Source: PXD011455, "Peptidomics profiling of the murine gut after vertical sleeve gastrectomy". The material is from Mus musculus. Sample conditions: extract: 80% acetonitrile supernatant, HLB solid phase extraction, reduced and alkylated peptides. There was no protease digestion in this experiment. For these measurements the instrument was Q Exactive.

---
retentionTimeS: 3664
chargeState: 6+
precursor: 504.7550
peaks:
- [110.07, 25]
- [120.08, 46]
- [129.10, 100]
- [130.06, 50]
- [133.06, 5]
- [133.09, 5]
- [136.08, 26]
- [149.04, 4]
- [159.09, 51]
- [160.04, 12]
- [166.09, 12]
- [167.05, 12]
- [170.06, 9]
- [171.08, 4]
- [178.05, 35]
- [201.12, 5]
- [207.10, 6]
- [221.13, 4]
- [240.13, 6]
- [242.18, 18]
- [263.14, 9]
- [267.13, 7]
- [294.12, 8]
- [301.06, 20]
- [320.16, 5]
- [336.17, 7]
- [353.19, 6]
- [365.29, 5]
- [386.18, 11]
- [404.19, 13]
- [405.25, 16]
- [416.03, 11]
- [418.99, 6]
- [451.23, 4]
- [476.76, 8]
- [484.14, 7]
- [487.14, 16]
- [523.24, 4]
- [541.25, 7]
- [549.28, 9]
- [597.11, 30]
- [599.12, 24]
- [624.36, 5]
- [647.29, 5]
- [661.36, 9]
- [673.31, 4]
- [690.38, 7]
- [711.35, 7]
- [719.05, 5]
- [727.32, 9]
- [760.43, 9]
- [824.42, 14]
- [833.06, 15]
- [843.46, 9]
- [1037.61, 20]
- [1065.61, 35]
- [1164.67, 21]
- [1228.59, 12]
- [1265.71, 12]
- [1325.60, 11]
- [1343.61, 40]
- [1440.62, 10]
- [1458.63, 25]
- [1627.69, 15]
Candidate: LKYPIEHGIITNWDDMEKIWHHTF
ID confidence: confident
Alternative assignments: n/a
PTMs: none
Molecular formula: C142H203N35O37S
Calculated monoisotopic mass: 3022.4800 Da
Intensity explained: 42%
Bond coverage: 14 of 23
Fragment annotation: 166.09 y(1) +F, 267.13 y(2) +T, 404.19 y(3) +H, 541.25 y(4) +H, 727.32 y(5) +W, 549.28 y(8)(2+) +EKI, 1228.59 y(9) +M, 1343.61 y(10) +D, 1458.63 y(11) +D, 242.18 b(2) +LK, 405.25 b(3) +Y, 1164.67 b(10), 1265.71 b(11) +T, 690.38 b(12)(2+) +N, 386.18 y(3)-H2O, 523.24 y(4)-H2O, 1325.60 y(10)-H2O, 1440.62 y(11)-H2O, 1627.69 y(12)-NH3, 624.36 b(11)-H2O(2+), 110.07 H immonium, 120.08 F immonium, 136.08 Y immonium, 159.09 W immonium